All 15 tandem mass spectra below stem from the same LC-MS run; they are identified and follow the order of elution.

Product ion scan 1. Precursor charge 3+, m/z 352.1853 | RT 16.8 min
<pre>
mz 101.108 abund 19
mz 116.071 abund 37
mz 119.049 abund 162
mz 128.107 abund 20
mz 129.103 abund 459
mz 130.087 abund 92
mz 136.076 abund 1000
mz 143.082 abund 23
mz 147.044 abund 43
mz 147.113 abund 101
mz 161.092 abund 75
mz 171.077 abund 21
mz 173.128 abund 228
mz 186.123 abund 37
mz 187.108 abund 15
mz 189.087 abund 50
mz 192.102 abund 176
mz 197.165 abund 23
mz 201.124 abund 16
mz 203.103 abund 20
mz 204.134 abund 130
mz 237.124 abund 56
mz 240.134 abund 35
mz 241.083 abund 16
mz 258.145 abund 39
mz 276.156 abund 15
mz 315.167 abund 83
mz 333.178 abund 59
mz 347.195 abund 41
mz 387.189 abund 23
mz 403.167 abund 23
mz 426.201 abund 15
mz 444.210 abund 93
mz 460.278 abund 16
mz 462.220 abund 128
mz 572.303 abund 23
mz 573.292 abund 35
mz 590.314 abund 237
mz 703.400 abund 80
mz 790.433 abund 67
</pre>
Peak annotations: {"147.11": "y1 +K", "204.13": "y2 +G", "333.18": "y3 +E", "462.22": "y4 +E", "590.31": "y5 +K", "703.40": "y6 +I", "790.43": "y7 +S", "129.10": "y1-H2O", "130.09": "y1-NH3", "186.12": "y2-H2O", "187.11": "y2-NH3", "315.17": "y3-H2O", "444.21": "y4-H2O", "572.30": "y5-H2O", "573.29": "y5-NH3", "237.12": "a2", "161.09": "int. TS-CO", "171.08": "int. TS-H2O", "173.13": "int. SI-CO", "189.09": "int. TS", "201.12": "int. SI", "240.13": "int. KE-H2O", "258.15": "int. KE", "387.19": "int. KEE", "101.11": "imm(K)", "136.08": "imm(Y)"}
Candidate: YTSIKEEGK
Certainty: 99%
Other possibilities: none found
Elemental formula: C46H75N11O17; Precursor neutral mass: 1053.534 Da; Order not shown by the fragments: Y1-T2

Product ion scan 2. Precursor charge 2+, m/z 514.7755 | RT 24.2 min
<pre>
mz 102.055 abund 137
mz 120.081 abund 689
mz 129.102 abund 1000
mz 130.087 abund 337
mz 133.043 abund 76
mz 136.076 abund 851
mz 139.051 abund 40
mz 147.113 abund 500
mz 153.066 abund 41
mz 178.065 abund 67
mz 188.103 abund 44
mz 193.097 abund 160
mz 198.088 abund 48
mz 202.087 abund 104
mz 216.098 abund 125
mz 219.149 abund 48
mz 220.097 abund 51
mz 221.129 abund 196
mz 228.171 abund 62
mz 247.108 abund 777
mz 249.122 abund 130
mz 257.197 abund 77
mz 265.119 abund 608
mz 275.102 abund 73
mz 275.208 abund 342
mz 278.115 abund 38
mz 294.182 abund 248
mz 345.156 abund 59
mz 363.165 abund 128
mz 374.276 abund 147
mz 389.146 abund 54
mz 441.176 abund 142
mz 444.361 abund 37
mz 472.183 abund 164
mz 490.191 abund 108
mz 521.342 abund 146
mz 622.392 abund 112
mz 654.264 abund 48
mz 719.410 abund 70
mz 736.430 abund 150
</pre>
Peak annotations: {"147.11": "y1 +K", "275.21": "y2 +K", "374.28": "y3 +V", "521.34": "y4 +F", "622.39": "y5 +T", "736.43": "y6 +N", "129.10": "y1-H2O", "130.09": "y1-NH3", "257.20": "y2-H2O", "719.41": "y6-NH3", "275.10": "b2-H2O", "389.15": "b3-H2O", "490.19": "b4-H2O", "102.06": "a1", "265.12": "a2", "188.10": "int. NT-CO", "198.09": "int. NT-H2O", "216.10": "int. NT", "221.13": "int. TF-CO", "228.17": "int. VK", "249.12": "int. TF", "278.12": "int. YN", "345.16": "int. NTF-H2O", "363.17": "int. NTF", "120.08": "imm(F)", "136.08": "imm(Y)"}
Candidate: EYNTFVKK
Certainty: 99%
Other possibilities: none found
Elemental formula: C48H73N11O14; Precursor neutral mass: 1027.536 Da; Order not shown by the fragments: E1-Y2

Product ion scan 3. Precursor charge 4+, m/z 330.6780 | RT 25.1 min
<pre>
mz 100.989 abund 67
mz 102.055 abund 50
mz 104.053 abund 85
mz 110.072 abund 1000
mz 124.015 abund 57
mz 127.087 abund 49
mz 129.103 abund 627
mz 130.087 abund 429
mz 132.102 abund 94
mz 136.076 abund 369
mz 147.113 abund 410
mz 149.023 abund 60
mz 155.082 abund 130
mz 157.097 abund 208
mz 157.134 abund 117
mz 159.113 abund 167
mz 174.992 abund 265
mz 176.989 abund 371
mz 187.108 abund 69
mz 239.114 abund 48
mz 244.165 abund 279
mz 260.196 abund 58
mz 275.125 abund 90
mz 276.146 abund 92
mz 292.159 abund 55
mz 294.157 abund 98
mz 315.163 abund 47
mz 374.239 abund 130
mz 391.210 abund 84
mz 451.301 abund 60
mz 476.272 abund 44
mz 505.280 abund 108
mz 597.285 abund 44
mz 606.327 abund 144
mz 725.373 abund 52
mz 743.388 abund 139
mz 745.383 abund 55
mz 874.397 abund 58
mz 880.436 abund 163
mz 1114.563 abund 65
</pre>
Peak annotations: {"147.11": "y1 +K", "260.20": "y2 +I", "159.11": "y3²⁺ +G", "374.24": "y4 +G", "505.28": "y5 +M", "606.33": "y6 +T", "743.39": "y7 +H", "880.44": "y8 +H", "294.16": "y8³⁺", "187.11": "b2 +VS", "129.10": "y1-H2O", "130.09": "y1-NH3", "725.37": "y7-H2O", "127.09": "int. PG-CO", "155.08": "int. PG", "157.10": "int. GV", "239.11": "int. HT", "275.13": "int. HH", "391.21": "int. PGVH", "104.05": "imm(M)", "110.07": "imm(H)"}
Candidate: VSPGVHHTMGGIK
Certainty: 99%
Other possibilities: none found
Elemental formula: C57H94N18O16S; Precursor neutral mass: 1318.683 Da; Order not shown by the fragments: V1-S2, P3-V5

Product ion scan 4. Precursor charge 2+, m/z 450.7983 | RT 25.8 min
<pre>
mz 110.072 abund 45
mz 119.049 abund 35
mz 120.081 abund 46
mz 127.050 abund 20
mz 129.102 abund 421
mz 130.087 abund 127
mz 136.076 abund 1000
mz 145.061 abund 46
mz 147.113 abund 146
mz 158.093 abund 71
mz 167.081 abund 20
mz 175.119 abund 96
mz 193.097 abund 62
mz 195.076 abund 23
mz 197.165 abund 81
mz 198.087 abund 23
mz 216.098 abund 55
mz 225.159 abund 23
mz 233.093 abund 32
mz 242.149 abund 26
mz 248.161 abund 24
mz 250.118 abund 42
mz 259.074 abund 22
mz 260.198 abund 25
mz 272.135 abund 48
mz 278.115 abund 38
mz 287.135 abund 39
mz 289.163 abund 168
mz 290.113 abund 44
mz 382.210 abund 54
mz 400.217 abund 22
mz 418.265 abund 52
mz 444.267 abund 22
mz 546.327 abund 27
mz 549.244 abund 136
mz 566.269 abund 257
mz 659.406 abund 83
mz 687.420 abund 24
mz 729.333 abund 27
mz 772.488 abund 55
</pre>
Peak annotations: {"147.11": "y1 +K", "260.20": "y2 +I", "418.27": "y4 +SA", "546.33": "y5 +Q", "659.41": "y6 +I", "772.49": "y7 +L", "129.10": "y1-H2O", "130.09": "y1-NH3", "225.16": "b2-NH3"}
Candidate: KLIQSAIK
Certainty: 90%
Other possibilities: none found
Elemental formula: C41H77N11O11; Precursor neutral mass: 899.582 Da; Order not shown by the fragments: S5-A6

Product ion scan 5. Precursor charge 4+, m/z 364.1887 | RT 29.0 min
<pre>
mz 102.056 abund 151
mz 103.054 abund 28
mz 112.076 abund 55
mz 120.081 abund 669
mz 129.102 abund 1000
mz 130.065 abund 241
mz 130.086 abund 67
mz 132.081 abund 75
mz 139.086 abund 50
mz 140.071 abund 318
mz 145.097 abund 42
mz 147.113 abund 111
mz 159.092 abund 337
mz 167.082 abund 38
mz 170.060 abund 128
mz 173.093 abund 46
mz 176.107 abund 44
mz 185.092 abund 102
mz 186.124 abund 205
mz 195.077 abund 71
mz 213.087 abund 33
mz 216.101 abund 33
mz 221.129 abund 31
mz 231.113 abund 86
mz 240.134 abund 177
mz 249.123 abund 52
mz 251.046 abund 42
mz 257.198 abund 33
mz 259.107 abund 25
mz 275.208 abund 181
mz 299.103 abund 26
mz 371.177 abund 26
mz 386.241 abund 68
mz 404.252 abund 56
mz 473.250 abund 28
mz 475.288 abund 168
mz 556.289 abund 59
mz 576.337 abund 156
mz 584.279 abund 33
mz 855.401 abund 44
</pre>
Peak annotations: {"147.11": "y1 +K", "275.21": "y2 +K", "404.25": "y3 +E", "475.29": "y4 +A", "576.34": "y5 +T", "129.10": "y1-H2O", "130.09": "y1-NH3", "257.20": "y2-H2O", "386.24": "y3-H2O", "213.09": "b2-H2O", "584.28": "b5-H2O", "102.06": "a1", "473.25": "int. TGKW", "120.08": "imm(F)", "159.09": "imm(W)"}
Candidate: ETGKWEFTAEKK
Certainty: 90%
Other possibilities: none found
Elemental formula: C66H100N16O21; Precursor neutral mass: 1452.726 Da; Order not shown by the fragments: E1-F7

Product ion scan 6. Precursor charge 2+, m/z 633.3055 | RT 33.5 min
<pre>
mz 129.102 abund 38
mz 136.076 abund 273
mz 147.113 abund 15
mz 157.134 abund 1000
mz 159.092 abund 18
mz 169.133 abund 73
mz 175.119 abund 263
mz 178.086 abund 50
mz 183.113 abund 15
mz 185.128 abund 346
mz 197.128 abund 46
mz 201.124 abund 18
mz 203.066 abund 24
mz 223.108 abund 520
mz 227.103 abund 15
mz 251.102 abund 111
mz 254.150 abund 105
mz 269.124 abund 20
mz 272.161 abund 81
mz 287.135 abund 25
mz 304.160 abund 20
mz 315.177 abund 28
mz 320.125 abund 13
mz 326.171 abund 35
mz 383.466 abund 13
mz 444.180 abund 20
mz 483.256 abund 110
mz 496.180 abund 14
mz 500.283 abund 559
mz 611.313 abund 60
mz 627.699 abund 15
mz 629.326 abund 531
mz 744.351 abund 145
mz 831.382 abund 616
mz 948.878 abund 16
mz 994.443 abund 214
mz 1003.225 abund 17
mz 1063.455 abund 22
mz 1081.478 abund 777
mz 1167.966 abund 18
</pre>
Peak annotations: {"175.12": "y1 +R", "304.16": "y2 +E", "500.28": "y4 +PV", "629.33": "y5 +E", "744.35": "y6 +D", "831.38": "y7 +S", "994.44": "y8 +Y", "1081.48": "y9 +S", "185.13": "b2 +AI", "272.16": "b3 +S", "287.14": "y2-NH3", "483.26": "y4-NH3", "611.31": "y5-H2O", "1063.46": "y9-H2O", "254.15": "b3-H2O", "157.13": "a2", "169.13": "int. PV-CO", "183.11": "int. IS-H2O", "197.13": "int. PV", "201.12": "int. IS", "203.07": "int. SD", "223.11": "int. SY-CO", "227.10": "int. EP", "251.10": "int. SY", "326.17": "int. EPV", "136.08": "imm(Y)"}
Candidate: AISYSDEPVER
Certainty: 99%
Other possibilities: none found
Elemental formula: C54H84N14O21; Precursor neutral mass: 1264.596 Da; Order not shown by the fragments: A1-I2, P8-V9

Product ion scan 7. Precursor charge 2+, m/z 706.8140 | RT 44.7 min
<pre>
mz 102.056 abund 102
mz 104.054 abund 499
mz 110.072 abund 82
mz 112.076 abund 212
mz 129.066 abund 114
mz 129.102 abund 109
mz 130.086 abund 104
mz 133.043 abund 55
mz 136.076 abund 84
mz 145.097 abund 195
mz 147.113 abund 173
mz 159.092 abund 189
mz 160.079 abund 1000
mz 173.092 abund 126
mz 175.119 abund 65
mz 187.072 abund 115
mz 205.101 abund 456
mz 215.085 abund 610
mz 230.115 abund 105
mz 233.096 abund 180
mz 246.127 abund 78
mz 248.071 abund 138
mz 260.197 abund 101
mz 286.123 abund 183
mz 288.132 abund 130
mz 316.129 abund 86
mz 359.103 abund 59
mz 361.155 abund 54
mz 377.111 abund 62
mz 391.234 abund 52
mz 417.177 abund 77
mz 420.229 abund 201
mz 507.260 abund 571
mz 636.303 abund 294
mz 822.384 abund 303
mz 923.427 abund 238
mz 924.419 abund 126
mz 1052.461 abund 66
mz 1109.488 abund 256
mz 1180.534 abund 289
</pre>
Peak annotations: {"147.11": "y1 +K", "260.20": "y2 +I", "420.23": "y3 +C[Carbamidomethyl]", "507.26": "y4 +S", "636.30": "y5 +E", "822.38": "y6 +W", "923.43": "y7 +T", "1109.49": "y9 +GE", "1180.53": "y10 +A", "233.10": "b2 +MT", "361.16": "b4 +AG", "129.10": "y1-H2O", "130.09": "y1-NH3", "215.09": "b2-H2O", "286.12": "b3-H2O", "205.10": "a2", "129.07": "int. AG", "145.10": "int. TA-CO", "173.09": "int. TA", "187.07": "int. GE", "230.12": "int. TAG", "248.07": "int. SC[Carbamidomethyl]", "288.13": "int. TW", "316.13": "int. WE", "359.10": "int. ESC[Carbamidomethyl]-H2O", "377.11": "int. ESC[Carbamidomethyl]", "417.18": "int. ETW", "102.06": "imm(E)", "104.05": "imm(M)", "133.04": "imm(C(cam))", "159.09": "imm(W)"}
Candidate: MTAGETWESC[Carbamidomethyl]IK
Certainty: 99%
Other possibilities: none found
Elemental formula: C59H93N15O21S2; Precursor neutral mass: 1411.613 Da; Order not shown by the fragments: M1-T2

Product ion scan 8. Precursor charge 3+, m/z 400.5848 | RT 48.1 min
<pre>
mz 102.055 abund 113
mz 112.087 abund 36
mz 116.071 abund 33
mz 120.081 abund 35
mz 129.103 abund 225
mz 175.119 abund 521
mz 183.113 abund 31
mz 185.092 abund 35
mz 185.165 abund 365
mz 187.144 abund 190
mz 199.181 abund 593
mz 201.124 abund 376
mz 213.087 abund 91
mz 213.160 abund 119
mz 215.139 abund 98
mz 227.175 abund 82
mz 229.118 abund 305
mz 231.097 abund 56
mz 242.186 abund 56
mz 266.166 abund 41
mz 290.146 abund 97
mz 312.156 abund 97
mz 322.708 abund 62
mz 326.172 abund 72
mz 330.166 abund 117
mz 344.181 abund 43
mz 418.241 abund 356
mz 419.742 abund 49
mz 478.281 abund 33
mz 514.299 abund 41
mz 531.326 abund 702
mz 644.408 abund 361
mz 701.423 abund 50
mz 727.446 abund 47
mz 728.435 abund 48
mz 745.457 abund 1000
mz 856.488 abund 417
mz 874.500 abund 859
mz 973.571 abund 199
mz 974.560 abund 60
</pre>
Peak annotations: {"175.12": "y1 +R", "290.15": "y2 +D", "418.24": "y3 +K", "531.33": "y4 +L", "266.17": "y4²⁺", "644.41": "y5 +L", "322.71": "y5²⁺", "745.46": "y6 +T", "874.50": "y7 +E", "973.57": "y8 +V", "227.18": "b2 +II", "514.30": "y4-NH3", "727.45": "y6-H2O", "728.44": "y6-NH3", "856.49": "y7-H2O", "478.28": "y8-H2O²⁺", "199.18": "a2", "185.17": "int. IV-CO", "187.14": "int. TL-CO", "201.12": "int. VE-CO", "213.09": "int. ET-H2O", "213.16": "int. IV", "215.14": "int. TL", "229.12": "int. VE", "231.10": "int. ET", "242.19": "int. LK", "312.16": "int. VET-H2O", "326.17": "int. ETL-H2O", "330.17": "int. VET", "344.18": "int. ETL", "102.06": "imm(E)", "112.09": "imm(R-NH3)"}
Candidate: IIVETLLKDR
Certainty: 99%
Other possibilities: none found
Elemental formula: C54H98N14O16; Precursor neutral mass: 1198.733 Da; Order not shown by the fragments: none

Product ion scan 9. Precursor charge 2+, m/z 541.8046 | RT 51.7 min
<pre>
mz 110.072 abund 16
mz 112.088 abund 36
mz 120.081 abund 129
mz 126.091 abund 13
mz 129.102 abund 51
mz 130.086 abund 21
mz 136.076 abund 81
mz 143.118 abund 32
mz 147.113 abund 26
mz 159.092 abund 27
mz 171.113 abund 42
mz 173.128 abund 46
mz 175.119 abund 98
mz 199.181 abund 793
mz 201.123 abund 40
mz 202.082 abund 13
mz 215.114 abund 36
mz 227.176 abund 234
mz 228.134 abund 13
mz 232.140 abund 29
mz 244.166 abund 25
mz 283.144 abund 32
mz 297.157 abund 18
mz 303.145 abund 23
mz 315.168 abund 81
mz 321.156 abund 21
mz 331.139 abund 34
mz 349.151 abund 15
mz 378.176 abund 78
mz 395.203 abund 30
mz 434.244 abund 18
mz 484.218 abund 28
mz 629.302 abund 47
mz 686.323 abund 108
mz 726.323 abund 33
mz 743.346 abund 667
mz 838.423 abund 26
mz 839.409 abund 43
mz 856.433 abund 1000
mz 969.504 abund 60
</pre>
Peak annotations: {"175.12": "y1 +R", "232.14": "y2 +G", "395.20": "y3 +Y", "629.30": "y5 +SF", "686.32": "y6 +G", "743.35": "y7 +G", "856.43": "y8 +L", "969.50": "y9 +I", "227.18": "b2 +II", "215.11": "y2-NH3", "378.18": "y3-NH3", "726.32": "y7-NH3", "838.42": "y8-H2O", "839.41": "y8-NH3", "199.18": "a2", "143.12": "int. LG-CO", "171.11": "int. LG", "202.08": "int. GGS", "228.13": "int. LGG", "315.17": "int. LGGS", "349.15": "int. GGSF", "112.09": "imm(R-NH3)", "120.08": "imm(F)", "136.08": "imm(Y)"}
Candidate: IILGGSFYGR
Certainty: 99%
Other possibilities: none found
Elemental formula: C51H79N13O13; Precursor neutral mass: 1081.595 Da; Order not shown by the fragments: S6-F7

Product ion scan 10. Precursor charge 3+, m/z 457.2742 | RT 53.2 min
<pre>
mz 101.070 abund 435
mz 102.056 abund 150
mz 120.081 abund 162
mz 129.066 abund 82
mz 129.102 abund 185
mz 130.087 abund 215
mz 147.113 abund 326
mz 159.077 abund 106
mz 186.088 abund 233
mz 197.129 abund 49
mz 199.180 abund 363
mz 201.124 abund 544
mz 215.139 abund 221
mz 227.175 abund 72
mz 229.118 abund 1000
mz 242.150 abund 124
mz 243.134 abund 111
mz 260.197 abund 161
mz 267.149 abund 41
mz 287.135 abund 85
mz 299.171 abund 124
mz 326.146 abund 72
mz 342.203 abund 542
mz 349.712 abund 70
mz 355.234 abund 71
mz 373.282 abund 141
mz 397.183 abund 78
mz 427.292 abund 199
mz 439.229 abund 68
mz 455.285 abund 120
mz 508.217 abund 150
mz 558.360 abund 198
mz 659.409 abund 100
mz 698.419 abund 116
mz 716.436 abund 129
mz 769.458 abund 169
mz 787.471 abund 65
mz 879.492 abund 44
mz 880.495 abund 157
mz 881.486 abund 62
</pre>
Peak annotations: {"147.11": "y1 +K", "260.20": "y2 +L", "373.28": "y3 +L", "558.36": "y5 +GQ", "659.41": "y6 +T", "716.44": "y7 +G", "787.47": "y8 +A", "229.12": "b2 +VE", "342.20": "b3 +L", "455.29": "b4 +I", "129.10": "y1-H2O", "130.09": "y1-NH3", "698.42": "y7-H2O", "349.71": "y7-H2O²⁺", "769.46": "y8-H2O", "201.12": "a2", "427.29": "a4", "129.07": "int. AG", "159.08": "int. GT", "186.09": "int. GQ", "199.18": "int. LI-CO", "215.14": "int. EL-CO", "227.18": "int. LI", "242.15": "int. IQ", "243.13": "int. EL", "287.14": "int. TGQ", "299.17": "int. GQL", "355.23": "int. LIQ", "101.07": "imm(Q)", "102.06": "imm(E)"}
Candidate: VELIQAGTGQLLK
Certainty: 99%
Other possibilities: none found
Elemental formula: C61H108N16O19; Precursor neutral mass: 1368.801 Da; Order not shown by the fragments: V1-E2, G9-Q10

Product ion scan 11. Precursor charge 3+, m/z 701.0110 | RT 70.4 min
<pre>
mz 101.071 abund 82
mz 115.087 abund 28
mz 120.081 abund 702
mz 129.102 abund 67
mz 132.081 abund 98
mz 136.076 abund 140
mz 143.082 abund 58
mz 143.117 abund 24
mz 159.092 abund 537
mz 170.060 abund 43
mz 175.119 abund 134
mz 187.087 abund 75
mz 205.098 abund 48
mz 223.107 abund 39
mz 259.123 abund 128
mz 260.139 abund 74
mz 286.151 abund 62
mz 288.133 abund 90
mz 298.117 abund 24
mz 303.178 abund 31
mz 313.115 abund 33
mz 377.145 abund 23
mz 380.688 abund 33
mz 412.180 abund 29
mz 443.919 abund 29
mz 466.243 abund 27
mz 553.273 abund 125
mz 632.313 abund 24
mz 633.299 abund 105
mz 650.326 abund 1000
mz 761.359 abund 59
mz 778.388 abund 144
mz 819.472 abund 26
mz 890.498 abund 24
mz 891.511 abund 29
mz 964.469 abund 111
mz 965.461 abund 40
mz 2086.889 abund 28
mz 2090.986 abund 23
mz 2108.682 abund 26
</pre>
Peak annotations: {"175.12": "y1 +R", "303.18": "y2 +Q", "466.24": "y3 +Y", "553.27": "y4 +S", "650.33": "y5 +P", "778.39": "y6 +Q", "964.47": "y7 +W", "143.08": "b2 +AA", "286.15": "y2-NH3", "632.31": "y5-H2O", "633.30": "y5-NH3", "761.36": "y6-NH3", "380.69": "y6-H2O²⁺", "115.09": "a2", "205.10": "int. GF", "260.14": "int. TW-CO", "288.13": "int. TW", "377.15": "int. FND", "101.07": "imm(Q)", "120.08": "imm(F)", "136.08": "imm(Y)", "159.09": "imm(W)"}
Candidate: AAFNDTVLGFTWQPSYQR
Certainty: 90%
Other possibilities: none found
Elemental formula: C97H137N25O28; Precursor neutral mass: 2100.011 Da; Order not shown by the fragments: F3-T11

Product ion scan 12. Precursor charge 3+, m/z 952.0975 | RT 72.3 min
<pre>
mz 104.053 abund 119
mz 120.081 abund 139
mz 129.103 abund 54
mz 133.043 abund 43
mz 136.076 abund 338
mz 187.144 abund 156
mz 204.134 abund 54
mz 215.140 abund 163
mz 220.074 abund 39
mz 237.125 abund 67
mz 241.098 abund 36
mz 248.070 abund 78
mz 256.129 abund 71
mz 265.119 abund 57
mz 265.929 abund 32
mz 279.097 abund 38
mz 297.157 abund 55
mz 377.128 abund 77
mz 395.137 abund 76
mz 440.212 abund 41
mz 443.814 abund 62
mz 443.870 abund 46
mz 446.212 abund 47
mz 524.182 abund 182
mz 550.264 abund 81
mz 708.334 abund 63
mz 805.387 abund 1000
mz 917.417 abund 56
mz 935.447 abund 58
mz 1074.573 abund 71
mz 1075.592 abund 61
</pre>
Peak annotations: {"204.13": "y2 +GK", "550.26": "y5 +SQM", "708.33": "y7 +GT", "805.39": "y8 +P", "248.07": "b2 +C[Carbamidomethyl]S", "395.14": "b3 +F", "524.18": "b4 +E", "129.10": "y1-H2O", "377.13": "b3-H2O", "133.04": "a1", "220.07": "a2", "237.13": "int. TY-CO", "256.13": "int. PGT", "265.12": "int. TY", "279.10": "int. YD", "104.05": "imm(M)", "120.08": "imm(F)", "136.08": "imm(Y)"}
Candidate: C[Carbamidomethyl]SFEVGAYDLGMNVTYLEPGTSQMGK
Certainty: 90%
Other possibilities: none found
Elemental formula: C123H188N30O42S3; Precursor neutral mass: 2853.271 Da; Order not shown by the fragments: C1-S2, V5-E18, G20-T21, S22-M24, G25-K26

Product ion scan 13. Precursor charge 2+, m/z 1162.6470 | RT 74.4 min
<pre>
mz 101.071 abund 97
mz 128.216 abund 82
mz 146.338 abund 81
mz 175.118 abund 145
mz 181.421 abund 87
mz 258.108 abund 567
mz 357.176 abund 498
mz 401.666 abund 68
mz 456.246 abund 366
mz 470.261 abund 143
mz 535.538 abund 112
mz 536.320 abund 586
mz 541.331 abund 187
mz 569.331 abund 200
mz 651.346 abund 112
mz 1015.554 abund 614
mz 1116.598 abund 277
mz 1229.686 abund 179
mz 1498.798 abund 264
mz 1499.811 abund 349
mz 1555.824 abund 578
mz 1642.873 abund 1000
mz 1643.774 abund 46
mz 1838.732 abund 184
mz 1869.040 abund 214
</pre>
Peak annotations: {"175.12": "y1 +R", "536.32": "y4 +TFI", "651.35": "y5 +D", "1015.55": "y9", "1116.60": "y10 +T", "1229.69": "y11 +I", "1555.82": "y15", "1642.87": "y16 +S", "1869.04": "y18 +LI", "258.11": "b3 +GAE", "357.18": "b4 +V", "456.25": "b5 +V", "569.33": "b6 +L", "101.07": "a2", "541.33": "a6"}
Candidate: GAEVVLISGPTAITPPAVDTFIR
Certainty: 99%
Other possibilities: none found
Elemental formula: C106H174N26O32; Precursor neutral mass: 2323.279 Da; Order not shown by the fragments: G1-E3, G9-A12, P15-V18, T20-I22

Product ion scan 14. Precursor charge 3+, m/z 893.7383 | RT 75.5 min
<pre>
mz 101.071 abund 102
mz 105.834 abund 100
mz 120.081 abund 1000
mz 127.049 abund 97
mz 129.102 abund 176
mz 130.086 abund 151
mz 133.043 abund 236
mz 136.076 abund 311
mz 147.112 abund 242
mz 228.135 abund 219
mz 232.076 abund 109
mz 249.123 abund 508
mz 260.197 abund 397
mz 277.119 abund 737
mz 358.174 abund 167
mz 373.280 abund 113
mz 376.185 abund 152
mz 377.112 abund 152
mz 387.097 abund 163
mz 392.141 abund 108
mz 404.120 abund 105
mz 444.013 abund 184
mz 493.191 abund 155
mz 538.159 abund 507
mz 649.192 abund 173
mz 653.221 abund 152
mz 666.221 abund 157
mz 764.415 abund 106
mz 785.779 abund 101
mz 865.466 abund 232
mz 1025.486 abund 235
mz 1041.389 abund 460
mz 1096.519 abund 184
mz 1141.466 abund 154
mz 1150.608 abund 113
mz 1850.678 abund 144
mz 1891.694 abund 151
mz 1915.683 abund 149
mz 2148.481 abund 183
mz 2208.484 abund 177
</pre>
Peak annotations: {"147.11": "y1 +K", "260.20": "y2 +L", "373.28": "y3 +I", "764.42": "y6 +DFE", "865.47": "y7 +T", "1025.49": "y8 +C[Carbamidomethyl]", "1096.52": "y9 +A", "277.12": "b2 +EF", "376.19": "b3 +V", "1041.39": "b8", "129.10": "y1-H2O", "130.09": "y1-NH3", "358.17": "b3-H2O", "249.12": "a2", "228.14": "int. VQ", "232.08": "int. AC[Carbamidomethyl]", "377.11": "int. C[Carbamidomethyl]TD", "392.14": "int. DFE", "404.12": "int. QC[Carbamidomethyl]D", "493.19": "int. TDFE", "538.16": "int. C[Carbamidomethyl]DFD", "101.07": "imm(Q)", "120.08": "imm(F)", "133.04": "imm(C(cam))"}
Candidate: EFVQC[Carbamidomethyl]DFDIVGSDAAC[Carbamidomethyl]TDFEILK
Certainty: 90%
Other possibilities: none found
Elemental formula: C117H175N27O41S2; Precursor neutral mass: 2678.193 Da; Order not shown by the fragments: E1-F2, Q4-D8, I9-A14, D18-E20

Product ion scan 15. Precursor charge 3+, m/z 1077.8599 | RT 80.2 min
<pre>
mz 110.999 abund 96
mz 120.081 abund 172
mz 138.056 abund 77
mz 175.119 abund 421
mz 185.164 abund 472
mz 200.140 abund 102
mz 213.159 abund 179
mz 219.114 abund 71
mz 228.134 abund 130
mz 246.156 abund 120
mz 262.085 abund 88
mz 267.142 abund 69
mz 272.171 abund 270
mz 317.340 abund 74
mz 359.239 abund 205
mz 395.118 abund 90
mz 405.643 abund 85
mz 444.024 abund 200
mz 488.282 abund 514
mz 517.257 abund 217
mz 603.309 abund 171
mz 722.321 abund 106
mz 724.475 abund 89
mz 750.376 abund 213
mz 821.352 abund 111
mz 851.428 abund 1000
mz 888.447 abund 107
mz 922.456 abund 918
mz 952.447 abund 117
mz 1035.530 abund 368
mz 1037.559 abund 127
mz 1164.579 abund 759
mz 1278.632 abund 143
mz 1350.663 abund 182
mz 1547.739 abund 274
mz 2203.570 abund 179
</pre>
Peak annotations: {"175.12": "y1 +R", "246.16": "y2 +A", "359.24": "y3 +L", "488.28": "y4 +E", "603.31": "y5 +D", "750.38": "y6 +F", "851.43": "y7 +T", "922.46": "y8 +A", "1035.53": "y9 +L", "1350.66": "y12 +GEE", "213.16": "b2 +VI", "1164.58": "b11", "1278.63": "b12 +N", "1547.74": "y14-CH4SO", "185.16": "a2", "200.14": "int. LN-CO", "228.13": "int. LN", "262.09": "int. M[Oxidation]N", "120.08": "imm(F)"}
Candidate: VIFDM[Oxidation]TGVTALNIASAM[Oxidation]NGEELATFDELAR
Certainty: 90%
Other possibilities: none found
Elemental formula: C139H223N35O49S2; Precursor neutral mass: 3230.558 Da; Order not shown by the fragments: V1-I2, F3-L11, I13-N18, G19-E21

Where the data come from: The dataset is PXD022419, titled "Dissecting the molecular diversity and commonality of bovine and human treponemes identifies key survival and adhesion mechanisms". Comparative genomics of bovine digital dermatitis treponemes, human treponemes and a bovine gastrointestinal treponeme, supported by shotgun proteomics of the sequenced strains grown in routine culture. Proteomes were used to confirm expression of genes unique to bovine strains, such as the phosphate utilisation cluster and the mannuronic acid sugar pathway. Cleavage enzyme: trypsin. Acquisition was done on Q Exactive.